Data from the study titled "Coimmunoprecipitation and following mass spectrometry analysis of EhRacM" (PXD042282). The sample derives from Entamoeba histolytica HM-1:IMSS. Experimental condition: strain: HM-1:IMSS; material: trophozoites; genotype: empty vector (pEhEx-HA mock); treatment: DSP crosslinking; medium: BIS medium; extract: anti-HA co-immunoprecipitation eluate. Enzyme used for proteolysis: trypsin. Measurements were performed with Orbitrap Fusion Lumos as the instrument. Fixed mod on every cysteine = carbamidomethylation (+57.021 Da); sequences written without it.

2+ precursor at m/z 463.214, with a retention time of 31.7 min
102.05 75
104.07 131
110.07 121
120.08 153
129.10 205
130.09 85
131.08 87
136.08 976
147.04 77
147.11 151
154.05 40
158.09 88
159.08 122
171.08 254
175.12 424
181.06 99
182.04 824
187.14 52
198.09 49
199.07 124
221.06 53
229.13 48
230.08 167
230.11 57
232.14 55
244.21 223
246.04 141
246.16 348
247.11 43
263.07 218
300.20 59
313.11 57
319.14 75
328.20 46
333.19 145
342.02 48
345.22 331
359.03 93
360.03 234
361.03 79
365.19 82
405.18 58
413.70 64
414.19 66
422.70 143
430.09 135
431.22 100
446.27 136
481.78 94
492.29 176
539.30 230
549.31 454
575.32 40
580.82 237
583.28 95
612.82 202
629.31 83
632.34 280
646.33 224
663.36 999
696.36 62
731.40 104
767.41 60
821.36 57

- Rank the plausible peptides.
  DM(ox)NGFVAR - 0.99

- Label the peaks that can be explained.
  120.08,imm(F)
158.09,y1-NH3
175.12,y1
199.07,b2-CH4SO
229.13,y2-NH3
246.16,y2
263.07,b2
313.11,b3-CH4SO
319.14,int. NGF
328.20,y3-NH3
345.22,y3
431.22,precursor-CH4SO++
492.29,y4
549.31,y5
646.33,y6-NH3
663.36,y6